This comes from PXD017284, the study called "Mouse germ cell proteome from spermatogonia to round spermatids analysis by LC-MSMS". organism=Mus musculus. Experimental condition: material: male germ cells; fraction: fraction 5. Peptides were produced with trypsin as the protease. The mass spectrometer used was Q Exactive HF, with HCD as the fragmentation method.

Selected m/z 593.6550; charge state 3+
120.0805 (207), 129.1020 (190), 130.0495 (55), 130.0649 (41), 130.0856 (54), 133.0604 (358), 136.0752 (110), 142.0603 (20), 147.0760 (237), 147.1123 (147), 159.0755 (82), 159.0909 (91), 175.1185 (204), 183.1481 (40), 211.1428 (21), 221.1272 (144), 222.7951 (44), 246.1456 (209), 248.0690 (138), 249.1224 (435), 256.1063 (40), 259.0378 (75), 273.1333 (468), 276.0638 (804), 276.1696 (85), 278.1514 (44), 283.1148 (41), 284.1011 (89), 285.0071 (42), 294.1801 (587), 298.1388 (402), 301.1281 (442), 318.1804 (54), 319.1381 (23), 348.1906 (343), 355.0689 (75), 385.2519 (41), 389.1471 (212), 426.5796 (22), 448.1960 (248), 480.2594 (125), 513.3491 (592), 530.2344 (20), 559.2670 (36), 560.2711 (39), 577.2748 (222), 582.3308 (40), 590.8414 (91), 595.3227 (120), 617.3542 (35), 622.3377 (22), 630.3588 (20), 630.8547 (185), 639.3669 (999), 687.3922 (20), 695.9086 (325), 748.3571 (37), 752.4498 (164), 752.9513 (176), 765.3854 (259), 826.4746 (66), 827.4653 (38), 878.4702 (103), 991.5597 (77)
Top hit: DC[+57.0215]ILPPTRPTDKPLR, confident, 99%
Modified residues: carbamidomethylation on C2
Chemical formula: C77H131N23O23S
Cleavages seen: 8 of 14
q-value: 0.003
From protein: Elongation factor 1-alpha 1 (Eef1a1, P10126)
Position in protein: 233-247
Neutral mass: 1777.943 Da
Order not fixed by the main ion series: D1-C2, P6-R8, P9-D11, P13-L14
Assignments:
ion	m/z
y11^2	639.3669
b2	276.0638
y4	513.3491
y12^2	695.9086
b3	389.1471
y1	175.1185
y11-NH3^2	630.8547
y13^2 M+1	752.9513
y13^2	752.4498
a2	248.0690
y10^2	590.8414
y7	826.4746
y3	385.2519
y10-NH3^2	582.3308
y12-NH3^2	687.3922
y11-H2O^2	630.3588